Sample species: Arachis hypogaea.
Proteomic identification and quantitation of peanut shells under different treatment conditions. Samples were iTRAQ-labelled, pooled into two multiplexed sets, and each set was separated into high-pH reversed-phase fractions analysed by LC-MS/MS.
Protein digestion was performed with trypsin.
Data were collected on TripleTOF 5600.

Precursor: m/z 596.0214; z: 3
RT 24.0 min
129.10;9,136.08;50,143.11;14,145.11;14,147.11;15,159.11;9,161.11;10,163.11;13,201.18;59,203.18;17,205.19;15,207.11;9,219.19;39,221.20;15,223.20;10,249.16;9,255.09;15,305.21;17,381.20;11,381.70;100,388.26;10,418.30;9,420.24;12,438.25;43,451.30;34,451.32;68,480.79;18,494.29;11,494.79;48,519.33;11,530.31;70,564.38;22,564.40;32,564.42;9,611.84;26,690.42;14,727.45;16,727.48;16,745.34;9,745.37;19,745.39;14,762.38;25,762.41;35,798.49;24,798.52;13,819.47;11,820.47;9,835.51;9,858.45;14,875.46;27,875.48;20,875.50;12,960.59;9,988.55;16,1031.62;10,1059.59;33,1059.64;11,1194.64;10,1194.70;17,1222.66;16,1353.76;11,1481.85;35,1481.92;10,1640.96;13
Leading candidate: [+304.2054]-DRADLIAYLK[+304.2054] (0.99)
Modifications: an iTRAQ 8-plex tag on the N-terminus and an iTRAQ 8-plex tag on K10
Backbone bonds with an ion: 7 of 9
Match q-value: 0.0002
Precursor neutral mass: 1785.042 Da
Stretches of unproven order: R2-D4
Assigned peaks: 381.70 = b4++, 530.31 = b7++, 451.32 = y1, 136.08 = imm. Y, 494.79 = b6++, 438.25 = b5++, 762.41 = b4, 564.40 = y2, 611.84 = b8++, 798.49 = y4, 875.48 = b5, 305.21 = cleaved tag, 1222.66 = b8, 727.48 = y3, 745.39 = b4-NH3, 858.45 = b5-NH3, 420.24 = b1